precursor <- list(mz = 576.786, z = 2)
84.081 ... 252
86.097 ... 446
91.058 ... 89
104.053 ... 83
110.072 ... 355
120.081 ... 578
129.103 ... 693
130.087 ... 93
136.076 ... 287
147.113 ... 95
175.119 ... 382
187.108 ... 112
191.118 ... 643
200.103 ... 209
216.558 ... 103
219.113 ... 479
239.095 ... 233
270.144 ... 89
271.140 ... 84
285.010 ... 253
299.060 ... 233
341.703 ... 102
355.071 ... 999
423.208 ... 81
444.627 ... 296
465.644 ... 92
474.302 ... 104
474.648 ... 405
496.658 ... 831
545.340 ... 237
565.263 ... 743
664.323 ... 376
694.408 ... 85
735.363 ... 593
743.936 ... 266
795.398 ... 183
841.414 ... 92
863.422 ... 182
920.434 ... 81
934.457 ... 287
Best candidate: AFAQAVGMMAR
Conf.: high
Mods: none
Formula: C49H81N15O13S2
Share of listed intensity explained: 37%
Cleavages seen: 6 of 10
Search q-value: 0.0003
Observed mass: 1151.557 Da
Stretches of unproven order: A1-F2, G7-A10
Assignments: y5+ at 565.263; a2+ at 191.118; y7+ at 735.363; F immonium at 120.081; b2+ at 219.113; y1+ at 175.119; y6+ at 664.323; y9+ at 934.457; y8+ at 863.422; int AQA at 271.140; M immonium at 104.053

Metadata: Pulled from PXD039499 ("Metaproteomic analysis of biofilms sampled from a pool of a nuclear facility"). Conditions of this sample: organism: biofilm bacterial community (Sphingomonas, Caulobacter, Acidovorax); material: biofilm scraped from pool wall; setting: storage pool for radioactive materials in a nuclear facility. The proteins had been digested by trypsin. Recorded on Q Exactive HF.